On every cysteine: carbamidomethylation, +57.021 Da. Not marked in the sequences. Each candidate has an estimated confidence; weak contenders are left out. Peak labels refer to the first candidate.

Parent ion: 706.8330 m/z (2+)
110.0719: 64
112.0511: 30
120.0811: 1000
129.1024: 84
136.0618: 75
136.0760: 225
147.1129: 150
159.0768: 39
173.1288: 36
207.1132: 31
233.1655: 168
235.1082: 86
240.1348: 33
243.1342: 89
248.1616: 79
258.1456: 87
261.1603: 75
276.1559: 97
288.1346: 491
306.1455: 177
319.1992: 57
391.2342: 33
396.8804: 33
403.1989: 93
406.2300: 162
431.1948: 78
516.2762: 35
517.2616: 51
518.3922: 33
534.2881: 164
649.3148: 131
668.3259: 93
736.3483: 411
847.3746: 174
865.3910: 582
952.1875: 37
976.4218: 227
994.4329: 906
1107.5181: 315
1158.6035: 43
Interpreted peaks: imm F = 120.0811 | y1-H2O = 129.1024 | y1 = 147.1129 | b2 = 159.0768 | internal SF-CO = 207.1132 | internal FL-CO = 233.1655 | internal SF = 235.1082 | internal LE = 243.1342 | y2 = 248.1616 | internal FL = 261.1603 | b3-H2O = 288.1346 | b3 = 306.1455 | y3 = 319.1992 | y4 = 406.2300 | y5-H2O = 516.2762 | y5-NH3 = 517.2616 | y5 = 534.2881 | y6 = 649.3148 | y7 = 736.3483 | y8-H2O = 847.3746 | y8 = 865.3910 | y9-H2O = 976.4218 | y9 = 994.4329 | y10 = 1107.5181
Ranked matches:
- ASFLEESDQSATK (confidence 99%)
Modifications: none | Formula: C59H93N15O25 | Precursor mass error: +3.4 ppm | Explained intensity: 84% | Backbone bonds with an ion: 11 of 12 | Measured neutral mass: 1411.651 Da | Stretches of unproven order: A1-S2

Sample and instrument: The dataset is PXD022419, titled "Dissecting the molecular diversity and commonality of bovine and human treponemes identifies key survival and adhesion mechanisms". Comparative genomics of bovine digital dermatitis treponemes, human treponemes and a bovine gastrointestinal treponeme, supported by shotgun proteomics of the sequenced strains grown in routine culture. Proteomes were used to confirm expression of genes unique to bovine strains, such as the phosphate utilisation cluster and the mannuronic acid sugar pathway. Sample details: organism: Treponema phagedenis; material: cell pellet. Protease: trypsin. Source instrument: Q Exactive.